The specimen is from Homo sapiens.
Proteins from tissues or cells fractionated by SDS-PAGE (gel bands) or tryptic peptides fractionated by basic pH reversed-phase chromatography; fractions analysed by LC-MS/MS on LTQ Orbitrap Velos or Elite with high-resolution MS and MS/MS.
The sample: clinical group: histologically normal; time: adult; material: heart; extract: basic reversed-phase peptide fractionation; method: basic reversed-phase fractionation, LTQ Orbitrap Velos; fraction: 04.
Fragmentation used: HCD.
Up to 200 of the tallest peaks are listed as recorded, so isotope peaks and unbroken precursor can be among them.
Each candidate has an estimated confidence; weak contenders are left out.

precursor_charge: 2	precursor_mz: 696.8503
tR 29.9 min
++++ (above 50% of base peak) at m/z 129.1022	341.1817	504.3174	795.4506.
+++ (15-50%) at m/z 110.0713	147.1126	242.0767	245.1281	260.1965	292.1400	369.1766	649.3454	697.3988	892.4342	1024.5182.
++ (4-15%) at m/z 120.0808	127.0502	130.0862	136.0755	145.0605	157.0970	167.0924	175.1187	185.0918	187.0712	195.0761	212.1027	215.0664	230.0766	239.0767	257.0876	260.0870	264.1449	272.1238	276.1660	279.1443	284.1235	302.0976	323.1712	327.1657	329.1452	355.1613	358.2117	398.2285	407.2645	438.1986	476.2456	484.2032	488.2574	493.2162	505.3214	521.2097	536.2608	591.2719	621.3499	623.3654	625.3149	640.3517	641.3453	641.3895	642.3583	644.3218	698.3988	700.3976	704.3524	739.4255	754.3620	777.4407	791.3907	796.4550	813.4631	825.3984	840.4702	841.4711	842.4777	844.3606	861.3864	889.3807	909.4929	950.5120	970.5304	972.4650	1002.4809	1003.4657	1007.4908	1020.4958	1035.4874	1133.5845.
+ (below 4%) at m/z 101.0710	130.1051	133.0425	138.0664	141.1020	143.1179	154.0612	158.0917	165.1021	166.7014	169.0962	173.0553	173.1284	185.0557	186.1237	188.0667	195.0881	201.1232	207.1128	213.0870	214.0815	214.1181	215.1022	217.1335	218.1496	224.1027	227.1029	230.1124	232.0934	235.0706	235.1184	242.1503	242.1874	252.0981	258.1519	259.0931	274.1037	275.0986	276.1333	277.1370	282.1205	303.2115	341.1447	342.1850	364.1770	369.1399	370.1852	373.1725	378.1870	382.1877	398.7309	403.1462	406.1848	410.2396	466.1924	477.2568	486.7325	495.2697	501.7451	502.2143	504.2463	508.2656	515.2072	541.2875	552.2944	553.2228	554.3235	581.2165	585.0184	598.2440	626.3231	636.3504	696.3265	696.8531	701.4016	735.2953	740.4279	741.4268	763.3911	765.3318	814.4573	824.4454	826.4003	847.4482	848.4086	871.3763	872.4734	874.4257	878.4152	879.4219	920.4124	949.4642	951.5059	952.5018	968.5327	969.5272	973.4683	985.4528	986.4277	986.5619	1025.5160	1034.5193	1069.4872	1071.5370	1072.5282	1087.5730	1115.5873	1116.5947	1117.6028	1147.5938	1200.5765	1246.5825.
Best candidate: [Gln->pyro-Glu]-QTGVDNPGHPFIK (almost certain)
Precursor mass error: +1.9 ppm
Backbone bonds with an ion: 8 of 12
Residues the ladder does not order: Q1-T2, G3-V4, P7-H9
Fragment assignments:
- immonium Q, 101.0710
- immonium H, 110.0713
- immonium F, 120.0808
- y(1)-H2O, 129.1022
- y(1)-NH3, 130.0862
- y(1)-H2O M+1, 130.1051
- y(1), 147.1126
- a(2), 185.0918
- b(2)-H2O, 195.0761
- b(2), 213.0870
- y(2)-H2O, 242.1874
- b(3)-H2O, 252.0981
- y(2), 260.1965
- internal GVD, 272.1238
- internal PGH, 292.1400
- internal VDN, 329.1452
- a(4), 341.1817
- a(4) M+1, 342.1850
- internal PFI, 358.2117
- b(4), 369.1766
- internal TGVD, 373.1725
- internal HPF, 382.1877
- y(7)^2, 398.2285
- y(7)^2 M+1, 398.7309
- internal NPGH, 406.1848
- y(3), 407.2645
- b(5)-H2O, 466.1924
- b(5), 484.2032
- internal HPFI, 495.2697
- y(9)-NH3^2, 504.2463
- y(4), 504.3174
- y(4) M+1, 505.3214
- internal PGHPF, 536.2608
- b(6)-NH3, 581.2165
- b(6), 598.2440
- internal PGHPFI, 649.3454
- precursor^2, 696.8531
- b(8)-NH3, 735.2953
- y(7), 795.4506
- y(7) M+1, 796.4550
- a(9), 861.3864
- b(9)-H2O, 871.3763
- b(9), 889.3807
- y(8), 909.4929
- b(10), 986.4277
- y(9)-NH3, 1007.4908
- y(9), 1024.5182
- y(9) M+1, 1025.5160
- b(12), 1246.5825